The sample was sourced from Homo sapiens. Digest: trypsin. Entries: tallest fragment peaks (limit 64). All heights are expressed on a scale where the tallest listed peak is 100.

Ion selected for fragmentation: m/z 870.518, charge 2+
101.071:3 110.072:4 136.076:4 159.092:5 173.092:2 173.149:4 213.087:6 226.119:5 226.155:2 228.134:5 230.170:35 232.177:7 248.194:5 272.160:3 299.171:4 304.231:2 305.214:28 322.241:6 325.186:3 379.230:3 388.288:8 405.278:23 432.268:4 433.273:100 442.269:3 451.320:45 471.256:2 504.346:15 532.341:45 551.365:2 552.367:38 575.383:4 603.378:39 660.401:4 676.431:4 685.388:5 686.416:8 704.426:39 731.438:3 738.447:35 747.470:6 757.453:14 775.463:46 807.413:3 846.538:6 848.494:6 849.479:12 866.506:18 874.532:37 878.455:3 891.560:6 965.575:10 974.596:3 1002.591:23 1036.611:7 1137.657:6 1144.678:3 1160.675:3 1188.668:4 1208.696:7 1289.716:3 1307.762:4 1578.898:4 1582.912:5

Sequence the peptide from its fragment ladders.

Converting the precursor at m/z 870.518 (2+) to neutral mass gives 1739.021 Da.

y ions read from the C-terminal end; the starting point is water plus a proton (19.018):
y1 451.320: +432.302 = K(+304.21)
y2 552.367: +101.047 = T
y3 738.447: +186.080 = W
y4 866.506: +128.059 = Q
y5 965.575: +99.069 = V
y6 1036.611: +71.036 = A
y7 1137.657: +101.046 = T
y8 1208.696: +71.039 = A
y9 1307.762: +99.066 = V
Delta (MH+ - last y): 432.27 = Q with the terminal +304.21

b series, N-terminal end first, starting from the mass of a proton (1.007):
b1 433.273: +432.266 = Q with the terminal +304.21
b2 532.341: +99.068 = V
b3 603.378: +71.037 = A
b4 704.426: +101.048 = T
b5 775.463: +71.037 = A
b6 874.532: +99.069 = V
b7 1002.591: +128.059 = Q
b8 1188.668: +186.077 = W
b9 1289.716: +101.048 = T
Last b -> MH+ - H2O (whole peptide): 432.30 = K(+304.21)

Matched peptide: [TMTpro]-QVATAVQWTK[TMTpro]. Calculated mass: 1739.023 Da.

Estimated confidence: 99%
What each peak is: 433.273: b1, 775.463: b5, 451.320: y1, 532.341: b2, 603.378: b3, 704.426: b4, 552.367: y2, 874.532: b6, 738.447: y3, 305.214: intact tag, 405.278: a1, 1002.591: b7, 866.506: y4, 504.346: a2, 757.453: b5-H2O, 849.479: y4-NH3, 965.575: y5, 686.416: b4-H2O, 1208.696: y8, 1036.611: y6, 747.470: a5, 1137.657: y7, 846.538: a6, 848.494: y4-H2O, 159.092: Imm-W, 228.134: int(VQ), 676.431: a4, 575.383: a3, 299.171: int(AVQ), 1307.762: y9, 1188.668: b8, 101.071: Imm-Q, 974.596: a7, 1289.716: b9, 272.160: int(VAT), 1160.675: a8, 173.092: int(AT)